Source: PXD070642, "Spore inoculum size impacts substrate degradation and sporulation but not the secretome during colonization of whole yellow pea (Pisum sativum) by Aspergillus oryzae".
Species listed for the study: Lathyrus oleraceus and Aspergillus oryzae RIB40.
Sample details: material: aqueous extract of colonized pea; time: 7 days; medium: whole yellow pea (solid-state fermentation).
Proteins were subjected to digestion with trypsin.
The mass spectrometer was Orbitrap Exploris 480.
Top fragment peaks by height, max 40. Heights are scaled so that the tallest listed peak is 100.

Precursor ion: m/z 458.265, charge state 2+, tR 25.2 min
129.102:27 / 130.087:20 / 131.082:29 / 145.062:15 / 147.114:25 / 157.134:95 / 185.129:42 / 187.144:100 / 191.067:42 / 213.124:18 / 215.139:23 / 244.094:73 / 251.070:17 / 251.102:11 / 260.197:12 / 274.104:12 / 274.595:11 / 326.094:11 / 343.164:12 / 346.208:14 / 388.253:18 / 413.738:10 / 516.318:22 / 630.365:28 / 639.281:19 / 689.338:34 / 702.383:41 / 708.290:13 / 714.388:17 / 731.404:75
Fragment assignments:
y1+ +K	147.114
y2+ +I	260.197
y4+ +GA	388.253
y6+ +GA	516.318
y7+ +N	630.365
y8+ +T	731.404
b2+ +AL	185.129
y1-H2O+	129.102
y1-NH3+	130.087
y8-NH3+	714.388
y9-H2O++	413.738
a2+	157.134
LT-CO internal	187.144
LT internal	215.139
Suggested sequence: ALTNGAGAIK
Chance of being right: 0.99
PTMs: none
Calculated monoisotopic mass: 914.5185 Da
Cleavages seen: 6 of 9
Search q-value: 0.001
Species: Aspergillus oryzae
Precursor neutral mass: 914.515 Da
Order taken from the database: A1-L2, G5-A6, G7-A8